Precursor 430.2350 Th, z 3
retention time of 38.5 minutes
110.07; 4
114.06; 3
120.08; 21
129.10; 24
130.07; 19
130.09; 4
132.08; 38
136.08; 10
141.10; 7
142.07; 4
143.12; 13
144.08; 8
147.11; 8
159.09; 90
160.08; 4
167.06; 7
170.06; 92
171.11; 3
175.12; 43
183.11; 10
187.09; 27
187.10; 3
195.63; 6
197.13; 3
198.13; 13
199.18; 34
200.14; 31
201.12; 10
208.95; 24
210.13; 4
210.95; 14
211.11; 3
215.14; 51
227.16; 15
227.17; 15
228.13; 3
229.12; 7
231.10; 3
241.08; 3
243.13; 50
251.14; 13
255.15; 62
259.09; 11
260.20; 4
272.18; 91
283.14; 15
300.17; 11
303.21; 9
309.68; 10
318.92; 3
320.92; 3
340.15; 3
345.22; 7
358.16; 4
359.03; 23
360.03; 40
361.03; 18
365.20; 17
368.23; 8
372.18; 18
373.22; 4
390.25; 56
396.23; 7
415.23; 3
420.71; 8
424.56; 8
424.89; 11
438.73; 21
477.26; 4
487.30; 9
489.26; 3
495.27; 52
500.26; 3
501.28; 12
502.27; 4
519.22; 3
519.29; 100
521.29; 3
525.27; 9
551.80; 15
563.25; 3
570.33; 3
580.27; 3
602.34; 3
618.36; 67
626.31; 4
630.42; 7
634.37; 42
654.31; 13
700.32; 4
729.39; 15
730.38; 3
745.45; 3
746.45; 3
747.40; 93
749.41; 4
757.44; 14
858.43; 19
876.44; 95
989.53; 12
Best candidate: WILEEVESKR - 0.99
Modifications: none
Error: +0.7 ppm
Source protein: F-box only protein 4 (FBXO4, Q9UKT5)
Measured neutral mass: 1287.683 Da
Order taken from the database: none
Ion assignments: [(159.09, "imm W"), (175.12, "y1"), (195.63, "y3++"), (201.12, "EV-CO internal"), (211.11, "EV-H2O internal"), (215.14, "LE-CO internal"), (229.12, "EV internal"), (231.10, "EE-CO internal"), (241.08, "EE-H2O internal"), (243.13, "LE internal"), (251.14, "y4-H2O++"), (259.09, "EE internal"), (272.18, "a2"), (300.17, "b2"), (303.21, "y2"), (309.68, "y5++"), (340.15, "EEV-H2O internal"), (358.16, "EEV internal"), (365.20, "y6-H2O++"), (372.18, "LEE internal"), (373.22, "y3-NH3"), (390.25, "y3"), (424.56, "parent-NH3+++"), (424.89, "parent-NH3+++ isotope"), (438.73, "y7++"), (495.27, "y8++"), (501.28, "y4-H2O"), (519.29, "y4"), (551.80, "y9++"), (618.36, "y5"), (729.39, "y6-H2O"), (747.40, "y6"), (858.43, "y7-H2O"), (876.44, "y7"), (989.53, "y8")]

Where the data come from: Material from Homo sapiens was analysed. Fragmented using HCD.